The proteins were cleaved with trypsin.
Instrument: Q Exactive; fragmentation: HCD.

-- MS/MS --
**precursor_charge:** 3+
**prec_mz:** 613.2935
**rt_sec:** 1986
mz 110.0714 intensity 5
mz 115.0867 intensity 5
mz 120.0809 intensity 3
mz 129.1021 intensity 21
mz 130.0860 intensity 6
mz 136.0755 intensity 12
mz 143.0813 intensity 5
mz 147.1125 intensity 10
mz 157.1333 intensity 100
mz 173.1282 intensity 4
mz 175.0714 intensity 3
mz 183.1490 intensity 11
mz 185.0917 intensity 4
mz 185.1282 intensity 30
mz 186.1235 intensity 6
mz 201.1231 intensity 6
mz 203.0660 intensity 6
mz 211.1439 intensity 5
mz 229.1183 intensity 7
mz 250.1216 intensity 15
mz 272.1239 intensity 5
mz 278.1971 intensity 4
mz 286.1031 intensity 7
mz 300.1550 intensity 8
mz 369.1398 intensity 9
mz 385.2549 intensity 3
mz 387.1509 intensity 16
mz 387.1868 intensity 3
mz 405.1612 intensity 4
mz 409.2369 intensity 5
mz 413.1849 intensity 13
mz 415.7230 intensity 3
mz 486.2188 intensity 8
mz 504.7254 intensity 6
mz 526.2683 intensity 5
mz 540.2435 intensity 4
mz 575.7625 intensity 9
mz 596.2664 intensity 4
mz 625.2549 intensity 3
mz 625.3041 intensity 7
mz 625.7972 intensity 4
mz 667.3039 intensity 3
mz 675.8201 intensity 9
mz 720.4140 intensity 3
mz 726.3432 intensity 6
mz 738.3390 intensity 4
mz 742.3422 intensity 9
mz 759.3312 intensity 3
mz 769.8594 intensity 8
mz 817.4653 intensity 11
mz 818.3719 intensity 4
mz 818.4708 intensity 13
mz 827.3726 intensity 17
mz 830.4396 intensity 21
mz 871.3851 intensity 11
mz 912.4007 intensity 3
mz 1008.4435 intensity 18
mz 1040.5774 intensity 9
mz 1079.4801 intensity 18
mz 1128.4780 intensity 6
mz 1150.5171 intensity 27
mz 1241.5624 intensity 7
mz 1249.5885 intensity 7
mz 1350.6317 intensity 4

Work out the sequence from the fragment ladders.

Charge 3+ and m/z 613.2935 put the neutral mass of the precursor at 1836.859 Da.

With water plus a proton (19.018) as the starting point, the y ladder from the C-terminus reads:
y1 147.1125: +128.0947 = K
y2 250.1216: +103.0091 = C
y3 413.1849: +163.0633 = Y
y4 526.2683: +113.0834 = L/I
y6 742.3422: +216.0739 = a gap that fits D + T, or E + S (order open)
y7 871.3851: +129.0429 = E
y8 1008.4435: +137.0584 = H
y9 1079.4801: +71.0366 = A
y10 1150.5171: +71.0370 = A
y11 1249.5885: +99.0714 = V
y12 1350.6317: +101.0432 = T
Taking the last y ion from MH+ leaves 487.23 = an unresolved gap

From a start of one proton (1.007), the b ions read from the N-terminal end:
b2 185.1282: +184.1209 = a gap that fits A + L/I (order open)
b3 300.1550: +115.0268 = D
b4 387.1868: +87.0318 = S

Across the two ladders, b 387.1868 to the complement of y 1350.6317: 101.05 = T

These steps get as far as <gap 184.1209>DSTTVAAHE<gap 216.0739>LYCK, leaving the gaps open. Read L as L or I.

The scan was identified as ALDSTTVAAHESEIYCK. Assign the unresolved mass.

- AL: calculated 184.121, observed 184.1209
- SE: calculated 216.075, observed 216.0739
The whole peptide comes to 1836.856 Da, against 1836.859 measured.

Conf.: almost certain, 99%
Interpreted peaks: y1 147.1125 | y2 250.1216 | y3 413.1849 | y4 526.2683 | y6 742.3422 | y7 871.3851 | y8 1008.4435 | y8^2+ 504.7254 | y9 1079.4801 | y9^2+ 540.2435 | y10 1150.5171 | y10^2+ 575.7625 | y11 1249.5885 | y12 1350.6317 | y12^2+ 675.8201 | y13^2+ 726.3432 | y14^2+ 769.8594 | y15^2+ 827.3726 | b2 185.1282 | b3 300.1550 | b4 387.1868 | y1-H2O 129.1021 | y1-NH3 130.0860 | y12-NH3^2+ 667.3039 | y15-H2O^2+ 818.3719 | a2 157.1333 | internal AA-CO 115.0867 | internal AA 143.0813 | internal TV-CO 173.1282 | internal DS-CO 175.0714 | internal TV 201.1231 | internal DS 203.0660 | internal LD 229.1183 | internal DSTT 405.1612 | immonium H 110.0714 | immonium Y 136.0755